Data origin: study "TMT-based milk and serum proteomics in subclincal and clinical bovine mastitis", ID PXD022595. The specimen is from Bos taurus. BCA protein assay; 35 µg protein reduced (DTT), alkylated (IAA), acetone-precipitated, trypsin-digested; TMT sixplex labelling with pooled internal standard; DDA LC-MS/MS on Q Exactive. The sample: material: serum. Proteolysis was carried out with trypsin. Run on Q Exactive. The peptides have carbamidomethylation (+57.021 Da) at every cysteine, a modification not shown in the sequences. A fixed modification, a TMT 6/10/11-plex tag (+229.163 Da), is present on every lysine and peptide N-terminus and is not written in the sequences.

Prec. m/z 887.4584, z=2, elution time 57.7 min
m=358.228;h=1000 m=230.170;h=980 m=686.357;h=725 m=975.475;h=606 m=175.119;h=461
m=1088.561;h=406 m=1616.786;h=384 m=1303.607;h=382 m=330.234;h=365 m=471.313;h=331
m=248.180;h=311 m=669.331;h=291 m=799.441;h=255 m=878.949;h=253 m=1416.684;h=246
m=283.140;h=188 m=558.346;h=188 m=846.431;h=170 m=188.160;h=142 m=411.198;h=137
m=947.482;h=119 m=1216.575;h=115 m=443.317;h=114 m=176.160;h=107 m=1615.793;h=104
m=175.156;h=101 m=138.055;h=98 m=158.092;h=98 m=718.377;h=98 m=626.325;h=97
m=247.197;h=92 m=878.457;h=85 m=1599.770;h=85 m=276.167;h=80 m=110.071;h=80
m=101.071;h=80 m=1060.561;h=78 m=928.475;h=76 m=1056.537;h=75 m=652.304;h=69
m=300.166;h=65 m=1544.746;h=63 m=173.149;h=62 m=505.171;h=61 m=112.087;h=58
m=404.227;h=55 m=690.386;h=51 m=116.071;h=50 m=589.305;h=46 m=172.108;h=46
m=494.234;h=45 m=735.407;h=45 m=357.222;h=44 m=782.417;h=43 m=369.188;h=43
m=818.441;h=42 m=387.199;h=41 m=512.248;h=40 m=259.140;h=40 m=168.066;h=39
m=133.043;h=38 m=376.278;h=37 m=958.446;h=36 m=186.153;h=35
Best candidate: QISCQEIPGQQTR - 99%
Elemental formula: C70[13C]4H125N22[15N]O25S | Monoisotopic mass: 1772.9042 Da | Precursor mass error: -1.1 ppm | Share of listed intensity explained: 79% | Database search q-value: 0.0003 | Protein: Complement factor properdin (CFP, Q17QC8) | Residues: 334-346 | Order taken from the database: G9-Q10
Fragment ions: Imm-Q (101.071), Imm-R-17 (112.087), Imm-C(cam) (133.043), y1-17 (158.092), y1 (175.119), intact tag (230.170), y2-17 (259.140), y2 (276.167), int PGQ (283.140), a1 (330.234), b1 (358.228), y3-17 (387.199), y3 (404.227), int PGQQ (411.198), a2 (443.317), b2 (471.313), int SCQE (505.171), int PGQQT (512.248), b3 (558.346), y5 (589.305), y11^2 (652.304), y6-17 (669.331), y6 (686.357), b4 (718.377), y7-17 (782.417), y7 (799.441), a5 (818.441), b5 (846.431), p-18^2 (878.457), p-17^2 (878.949), y8 (928.475), a6 (947.482), b6-17 (958.446), b6 (975.475), y9 (1056.537), a7 (1060.561), b7 (1088.561), y10 (1216.575), y11 (1303.607), y12 (1416.684)